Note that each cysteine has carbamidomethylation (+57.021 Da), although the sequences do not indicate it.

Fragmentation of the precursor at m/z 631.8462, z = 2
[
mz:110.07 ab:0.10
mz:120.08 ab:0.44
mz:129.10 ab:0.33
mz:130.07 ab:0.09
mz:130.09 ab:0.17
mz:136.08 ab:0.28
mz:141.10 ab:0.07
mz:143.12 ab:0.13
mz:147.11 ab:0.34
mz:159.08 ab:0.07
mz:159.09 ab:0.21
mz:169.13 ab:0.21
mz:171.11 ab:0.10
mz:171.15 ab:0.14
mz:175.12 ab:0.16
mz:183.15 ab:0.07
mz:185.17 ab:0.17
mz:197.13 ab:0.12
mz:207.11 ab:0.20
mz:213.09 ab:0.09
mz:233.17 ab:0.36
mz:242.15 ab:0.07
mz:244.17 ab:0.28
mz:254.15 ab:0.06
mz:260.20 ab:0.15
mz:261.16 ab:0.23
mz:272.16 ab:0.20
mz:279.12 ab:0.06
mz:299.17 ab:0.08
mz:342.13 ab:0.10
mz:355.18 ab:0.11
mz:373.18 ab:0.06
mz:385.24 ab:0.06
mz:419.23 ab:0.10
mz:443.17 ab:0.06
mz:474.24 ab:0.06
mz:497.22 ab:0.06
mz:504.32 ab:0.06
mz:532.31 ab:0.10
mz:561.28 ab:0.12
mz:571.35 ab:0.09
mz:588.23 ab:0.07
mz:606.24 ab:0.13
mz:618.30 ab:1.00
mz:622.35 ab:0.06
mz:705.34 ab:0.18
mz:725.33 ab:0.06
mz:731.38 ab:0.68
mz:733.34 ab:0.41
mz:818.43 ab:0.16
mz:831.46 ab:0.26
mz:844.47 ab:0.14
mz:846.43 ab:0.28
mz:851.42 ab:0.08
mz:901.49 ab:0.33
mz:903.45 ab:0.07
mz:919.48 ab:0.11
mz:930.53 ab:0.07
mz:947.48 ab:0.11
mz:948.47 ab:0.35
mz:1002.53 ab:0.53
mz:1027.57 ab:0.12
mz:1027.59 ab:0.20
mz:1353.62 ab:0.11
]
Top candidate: LFTGLIGGTNNR 99%
Monoisotopic mass: 1261.6779 Da
Error: -0.0 ppm
Matched intensity: 39%
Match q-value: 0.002
Observed mass: 1261.678 Da
Annotated peaks:
618.30  y6
731.38  y7
1002.53  y10
120.08  imm F
233.17  a2
901.49  y9
261.16  b2
272.16  TGL internal
175.12  y1
844.47  y8
561.28  y5
532.31  b5
419.23  b4
254.15  TGL-H2O internal
385.24  TGLI internal

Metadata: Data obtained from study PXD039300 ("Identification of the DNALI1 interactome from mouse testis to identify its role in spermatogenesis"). The biological source of the sample is Mus musculus. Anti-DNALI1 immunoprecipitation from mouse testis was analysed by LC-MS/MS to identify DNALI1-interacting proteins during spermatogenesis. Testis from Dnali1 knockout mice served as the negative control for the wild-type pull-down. Experimental condition: material: testis; genotype: wild type; treatment: anti-DNALI1 immunoprecipitation; extract: anti-DNALI1 immunoprecipitate; method: Orbitrap Fusion HCD DDA. The peptides come from proteins digested with trypsin. Fragments with a clear isotope pattern were recalculated as singly charged ions.